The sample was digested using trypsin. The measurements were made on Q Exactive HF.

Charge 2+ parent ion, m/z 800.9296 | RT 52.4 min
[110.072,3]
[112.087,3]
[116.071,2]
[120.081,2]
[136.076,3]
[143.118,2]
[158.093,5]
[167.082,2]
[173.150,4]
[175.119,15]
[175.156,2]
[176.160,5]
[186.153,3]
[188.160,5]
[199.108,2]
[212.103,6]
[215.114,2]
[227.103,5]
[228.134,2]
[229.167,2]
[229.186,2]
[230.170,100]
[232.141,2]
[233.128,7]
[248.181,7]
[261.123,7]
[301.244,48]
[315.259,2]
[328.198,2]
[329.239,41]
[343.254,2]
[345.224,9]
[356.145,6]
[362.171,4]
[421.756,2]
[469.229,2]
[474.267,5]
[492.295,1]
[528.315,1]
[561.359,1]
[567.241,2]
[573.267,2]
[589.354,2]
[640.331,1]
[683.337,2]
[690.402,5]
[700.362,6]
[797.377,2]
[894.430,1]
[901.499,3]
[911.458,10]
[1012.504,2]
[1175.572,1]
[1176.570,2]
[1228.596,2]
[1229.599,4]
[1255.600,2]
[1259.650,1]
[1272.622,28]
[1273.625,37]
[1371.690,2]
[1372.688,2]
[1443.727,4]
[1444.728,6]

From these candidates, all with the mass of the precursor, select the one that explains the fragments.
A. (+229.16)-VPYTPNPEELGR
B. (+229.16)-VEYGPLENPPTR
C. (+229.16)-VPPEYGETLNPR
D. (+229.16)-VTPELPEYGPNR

A, peptide (+229.16)-VPYTPNPEELGR.

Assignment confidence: 0.99
Peak assignments: whole tag 230.170, a1 301.244, b1 329.239, y11 M+1 1273.625, y11 1272.622, y1 175.119, y8 911.458, y3 345.224, int. PY-CO 233.128, int. PY 261.123, y6 700.362, int. PEE 356.145, int. PN 212.103, int. PE 227.103, y4 474.267, b4 690.402, y1-NH3 158.093, int. PYT 362.171, imm Y 136.076, b6 901.499, imm R-NH3 112.087, int. PEEL 469.229, y9 1012.504, y2-NH3 215.114, int. TP 199.108, b3 589.354, int. PNPEE 567.241, y7-NH3 797.377, y11-NH3 1255.600, y6-NH3 683.337, y2 232.141, int. PYTPN 573.267, y3-NH3 328.198, y8-NH3 894.430, a3 561.359, y10 1175.572